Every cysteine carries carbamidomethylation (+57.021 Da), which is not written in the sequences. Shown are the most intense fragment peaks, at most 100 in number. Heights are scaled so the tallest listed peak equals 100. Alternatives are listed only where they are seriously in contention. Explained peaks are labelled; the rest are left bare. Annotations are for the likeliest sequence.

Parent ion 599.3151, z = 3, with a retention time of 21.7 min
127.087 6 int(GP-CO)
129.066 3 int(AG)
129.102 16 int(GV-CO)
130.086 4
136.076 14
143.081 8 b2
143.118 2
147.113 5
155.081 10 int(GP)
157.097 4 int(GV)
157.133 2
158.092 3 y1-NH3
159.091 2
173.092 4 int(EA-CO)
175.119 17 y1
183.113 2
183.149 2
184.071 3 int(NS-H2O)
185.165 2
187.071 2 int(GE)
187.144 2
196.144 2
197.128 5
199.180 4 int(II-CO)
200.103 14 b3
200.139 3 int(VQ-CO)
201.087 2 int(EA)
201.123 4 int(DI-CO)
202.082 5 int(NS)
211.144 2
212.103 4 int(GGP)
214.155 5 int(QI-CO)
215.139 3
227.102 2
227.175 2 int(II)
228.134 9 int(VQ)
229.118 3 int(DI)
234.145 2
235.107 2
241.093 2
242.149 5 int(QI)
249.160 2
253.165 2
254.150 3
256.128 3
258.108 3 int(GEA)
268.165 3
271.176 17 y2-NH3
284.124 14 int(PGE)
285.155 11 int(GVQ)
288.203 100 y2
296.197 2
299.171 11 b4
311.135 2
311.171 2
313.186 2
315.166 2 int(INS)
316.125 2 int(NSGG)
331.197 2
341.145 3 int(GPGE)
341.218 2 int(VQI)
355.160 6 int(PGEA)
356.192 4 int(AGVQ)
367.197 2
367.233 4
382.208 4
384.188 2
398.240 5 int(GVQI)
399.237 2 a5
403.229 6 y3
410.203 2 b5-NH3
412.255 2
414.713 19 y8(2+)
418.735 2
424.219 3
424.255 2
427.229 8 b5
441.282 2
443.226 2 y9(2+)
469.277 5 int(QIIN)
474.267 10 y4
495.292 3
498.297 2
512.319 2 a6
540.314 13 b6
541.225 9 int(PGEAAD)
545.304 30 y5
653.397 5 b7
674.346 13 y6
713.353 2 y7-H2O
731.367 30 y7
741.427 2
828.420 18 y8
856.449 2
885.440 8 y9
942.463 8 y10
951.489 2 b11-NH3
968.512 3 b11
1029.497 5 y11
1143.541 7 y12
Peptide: AAGVQIINSGGPGEAADIR (very high)
PTMs: none
Stretches of unproven order: none

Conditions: The enzyme used for digestion was trypsin. Spectra from Q Exactive, fragmentation method HCD.